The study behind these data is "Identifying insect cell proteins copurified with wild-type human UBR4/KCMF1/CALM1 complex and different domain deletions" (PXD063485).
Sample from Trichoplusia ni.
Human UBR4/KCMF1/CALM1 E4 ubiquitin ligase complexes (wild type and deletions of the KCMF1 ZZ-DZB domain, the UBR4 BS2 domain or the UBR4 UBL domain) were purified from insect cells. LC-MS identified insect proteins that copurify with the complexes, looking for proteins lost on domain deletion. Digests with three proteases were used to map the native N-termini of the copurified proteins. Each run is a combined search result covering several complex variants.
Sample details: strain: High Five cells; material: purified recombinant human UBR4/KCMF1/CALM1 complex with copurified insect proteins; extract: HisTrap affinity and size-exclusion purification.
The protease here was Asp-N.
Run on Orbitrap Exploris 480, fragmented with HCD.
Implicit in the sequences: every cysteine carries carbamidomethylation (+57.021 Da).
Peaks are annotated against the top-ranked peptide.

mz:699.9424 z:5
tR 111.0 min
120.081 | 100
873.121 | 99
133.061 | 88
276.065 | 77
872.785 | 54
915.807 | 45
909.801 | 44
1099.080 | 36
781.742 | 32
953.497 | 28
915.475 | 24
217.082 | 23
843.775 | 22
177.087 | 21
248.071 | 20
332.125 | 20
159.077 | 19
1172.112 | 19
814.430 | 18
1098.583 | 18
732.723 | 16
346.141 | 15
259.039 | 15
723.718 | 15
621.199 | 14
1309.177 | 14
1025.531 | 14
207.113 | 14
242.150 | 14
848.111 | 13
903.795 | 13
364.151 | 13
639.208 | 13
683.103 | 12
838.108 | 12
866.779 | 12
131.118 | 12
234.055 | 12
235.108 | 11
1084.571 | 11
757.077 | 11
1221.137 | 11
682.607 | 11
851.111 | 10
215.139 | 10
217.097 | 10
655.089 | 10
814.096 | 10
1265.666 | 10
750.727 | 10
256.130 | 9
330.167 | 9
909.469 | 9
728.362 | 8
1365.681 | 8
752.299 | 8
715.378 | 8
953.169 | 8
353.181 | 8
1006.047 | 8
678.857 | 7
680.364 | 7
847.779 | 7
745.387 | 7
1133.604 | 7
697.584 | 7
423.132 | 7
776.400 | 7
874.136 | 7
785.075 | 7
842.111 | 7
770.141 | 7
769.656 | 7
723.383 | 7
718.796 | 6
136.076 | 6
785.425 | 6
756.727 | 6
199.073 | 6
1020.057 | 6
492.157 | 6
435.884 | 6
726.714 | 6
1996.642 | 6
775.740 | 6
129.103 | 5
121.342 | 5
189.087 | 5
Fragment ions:
177.09 → y2
1098.58 → y18++
732.72 → y18+++
1172.11 → y19++
781.74 → y19+++
843.78 → y21+++
872.79 → y22+++
915.48 → y23+++
953.17 → y24+++
276.07 → b2
423.13 → b3
639.21 → b5
752.30 → b6
159.08 → y2-H2O
492.16 → b4-H2O
621.20 → b5-H2O
248.07 → a2
330.17 → SEI internal
346.14 → FSE-H2O internal
364.15 → FSE internal
120.08 → immonium F
136.08 → immonium Y
873.12 → y22+++ 13C
915.81 → y23+++ 13C
1099.08 → y18++ 13C
Putative peptide: DCFSEIQSSVFGEKLRQQVEDRLKFYETG
Chance of being right: 0.90
Modified residues: only the fixed ones | Formula: C153H235N41O51S | Calculated mass: 3494.6776 Da | Cleavages seen: 9 of 28 | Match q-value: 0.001 | Protein: Nucleolar protein 56 (LOC113494788, A0A7E5VL44) | Protein's organism: Trichoplusia ni | Precursor neutral mass: 3494.676 Da | Order not fixed by the main ion series: D1-C2, S4-E5, S9-V10, G12-E27, T28-G29